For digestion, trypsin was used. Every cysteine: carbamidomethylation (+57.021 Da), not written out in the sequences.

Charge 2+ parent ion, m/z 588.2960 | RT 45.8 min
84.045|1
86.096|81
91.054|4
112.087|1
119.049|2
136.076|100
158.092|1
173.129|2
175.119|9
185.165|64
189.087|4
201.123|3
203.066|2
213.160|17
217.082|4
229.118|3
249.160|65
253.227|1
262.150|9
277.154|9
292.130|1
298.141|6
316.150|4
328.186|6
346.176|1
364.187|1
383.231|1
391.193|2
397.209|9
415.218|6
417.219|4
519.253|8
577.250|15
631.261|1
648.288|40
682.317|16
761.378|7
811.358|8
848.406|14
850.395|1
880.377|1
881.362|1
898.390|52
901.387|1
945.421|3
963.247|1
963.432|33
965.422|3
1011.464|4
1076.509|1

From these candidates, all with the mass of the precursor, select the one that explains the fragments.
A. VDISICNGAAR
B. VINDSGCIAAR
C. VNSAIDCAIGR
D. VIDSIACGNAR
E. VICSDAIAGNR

Option D, VIDSIACGNAR. The b and y ion matches total 7 for A, 4 for B, 2 for C, 11 for D and 5 for E.

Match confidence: 99%
Peak labels:
* 175.119 = y1
* 417.219 = y4
* 577.250 = y5
* 648.288 = y6
* 761.378 = y7
* 848.406 = y8
* 963.432 = y9
* 1076.509 = y10
* 213.160 = b2
* 328.186 = b3
* 415.218 = b4
* 158.092 = y1-NH3
* 631.261 = y6-NH3
* 945.421 = y9-H2O
* 397.209 = b4-H2O
* 185.165 = a2
* 173.129 = internal-SI-CO
* 201.123 = internal-SI
* 203.066 = internal-DS
* 229.118 = internal-ID
* 298.141 = internal-IDS-H2O
* 316.150 = internal-IDS
* 86.096 = imm. L/I
* 112.087 = imm. R-NH3